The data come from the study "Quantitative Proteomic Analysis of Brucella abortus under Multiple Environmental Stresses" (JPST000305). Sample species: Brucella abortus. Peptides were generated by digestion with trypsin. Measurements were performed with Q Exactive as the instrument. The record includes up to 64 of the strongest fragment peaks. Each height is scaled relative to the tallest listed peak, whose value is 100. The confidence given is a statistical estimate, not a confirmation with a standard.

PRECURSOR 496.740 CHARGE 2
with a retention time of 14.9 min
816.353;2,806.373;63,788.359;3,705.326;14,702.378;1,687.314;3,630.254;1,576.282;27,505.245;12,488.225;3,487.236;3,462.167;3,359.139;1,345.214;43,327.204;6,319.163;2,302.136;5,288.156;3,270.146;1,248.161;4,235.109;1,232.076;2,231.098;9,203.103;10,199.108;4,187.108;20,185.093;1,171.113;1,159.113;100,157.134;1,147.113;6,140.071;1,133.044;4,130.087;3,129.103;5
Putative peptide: SVTEAC(+57.02)PTK - 99%
Matched intensity: 97%
Organism: Brucella abortus
Observed mass: 991.465 Da
Cleavage: one end was not made by the enzyme
Order taken from the database: S1-V2
What each peak is:
129.103 → y1-H2O
130.087 → y1-NH3
133.044 → immonium C(cam)
147.113 → y1
159.113 → a2
171.113 → int PT-CO
187.108 → b2
199.108 → int PT
203.103 → int TE-CO
231.098 → int TE
232.076 → int AC(+57.02)
248.161 → y2
270.146 → b3-H2O
288.156 → b3
302.136 → int TEA
327.204 → y3-H2O
345.214 → y3
359.139 → int C(+57.02)PT
462.167 → int TEAC(+57.02)
487.236 → y4-H2O
488.225 → precursor-NH3^2
505.245 → y4
576.282 → y5
630.254 → b6-H2O
687.314 → y6-H2O
705.326 → y6
788.359 → y7-H2O
806.373 → y7